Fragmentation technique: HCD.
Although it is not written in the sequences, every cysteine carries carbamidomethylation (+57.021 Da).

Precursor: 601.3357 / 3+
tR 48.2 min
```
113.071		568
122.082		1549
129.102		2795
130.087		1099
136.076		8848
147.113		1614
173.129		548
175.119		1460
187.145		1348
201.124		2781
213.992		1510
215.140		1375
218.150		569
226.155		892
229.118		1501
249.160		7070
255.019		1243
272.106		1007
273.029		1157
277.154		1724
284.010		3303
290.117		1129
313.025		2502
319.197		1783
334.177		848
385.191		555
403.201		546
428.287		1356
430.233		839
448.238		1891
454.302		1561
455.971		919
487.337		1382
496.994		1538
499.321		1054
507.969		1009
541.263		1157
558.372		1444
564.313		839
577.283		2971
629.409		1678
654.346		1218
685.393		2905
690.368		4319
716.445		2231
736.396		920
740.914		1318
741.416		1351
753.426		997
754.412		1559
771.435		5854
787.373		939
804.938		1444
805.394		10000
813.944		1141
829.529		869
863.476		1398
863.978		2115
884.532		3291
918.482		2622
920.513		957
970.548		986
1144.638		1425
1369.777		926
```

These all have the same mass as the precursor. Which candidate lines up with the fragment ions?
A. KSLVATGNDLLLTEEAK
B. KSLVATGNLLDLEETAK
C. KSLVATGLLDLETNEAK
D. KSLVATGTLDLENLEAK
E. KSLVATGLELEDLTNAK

B, that is, KSLVATGNLLDLEETAK. The matched b and y ions number 7 for A, 12 for B, 4 for C, 4 for D and 6 for E.

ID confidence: 0.99
What each peak is: 129.10 = y1-18, 130.09 = y1-17, 147.11 = y1, 201.12 = y2-17, 218.15 = y2, 319.20 = y3, 403.20 = y7^2, 428.29 = b4, 430.23 = y4-18, 448.24 = y4, 499.32 = b5, 577.28 = y5, 690.37 = y6, 753.43 = b8-18, 754.41 = b8-17, 771.44 = b8, 805.39 = y7, 918.48 = y8